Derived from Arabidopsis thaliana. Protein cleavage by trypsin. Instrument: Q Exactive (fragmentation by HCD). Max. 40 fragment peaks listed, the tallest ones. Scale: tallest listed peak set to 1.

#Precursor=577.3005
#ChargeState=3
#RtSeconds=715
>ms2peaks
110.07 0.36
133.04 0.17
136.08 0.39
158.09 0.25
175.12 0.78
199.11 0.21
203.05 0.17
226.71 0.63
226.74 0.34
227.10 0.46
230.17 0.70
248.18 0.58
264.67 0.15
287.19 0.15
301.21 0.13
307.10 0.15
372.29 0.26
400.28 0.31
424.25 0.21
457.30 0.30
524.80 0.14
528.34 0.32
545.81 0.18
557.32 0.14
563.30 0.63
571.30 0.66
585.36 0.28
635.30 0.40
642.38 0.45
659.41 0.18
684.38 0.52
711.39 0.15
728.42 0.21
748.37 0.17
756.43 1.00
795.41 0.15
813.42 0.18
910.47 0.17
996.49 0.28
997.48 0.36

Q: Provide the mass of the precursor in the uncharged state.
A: Subtract 1.00728 from the m/z and multiply the result by 3: 1728.880 Da.

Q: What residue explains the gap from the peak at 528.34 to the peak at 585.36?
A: Gap of 57.02 observed, consistent with residue mass 57.02 for glycine (G).

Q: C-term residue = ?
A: R, arginine.

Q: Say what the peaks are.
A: y1 = 175.12, y6 = 635.30, y7 = 748.37, b1 = 287.19, b2 = 400.28, b3 = 457.30, b4 = 528.34, b5 = 585.36, b6 = 642.38, b7 = 756.43, y1-NH3 = 158.09, y7-CH4SO = 684.38, y8-CH4SO = 813.42, y9-CH4SO = 910.47, a2 = 372.29, a7 = 728.42, parent-H2O+++ = 571.30, int. PE-CO = 199.11, int. PE = 227.10, whole tag = 230.17

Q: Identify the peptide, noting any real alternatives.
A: [TMT6plex]-GLGAGGNPEIGM[Oxidation]NAAR [90%]

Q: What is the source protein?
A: Cell division protein FtsZ homolog 2-1, chloroplastic (FTSZ2-1, O82533), residues 177 to 192 (shared; other genes: 1).

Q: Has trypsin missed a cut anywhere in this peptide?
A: Missed cleavages: none.

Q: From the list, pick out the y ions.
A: y1, y6 and y7.

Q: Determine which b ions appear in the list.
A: b1, b2, b3, b4, b5, b6 and b7.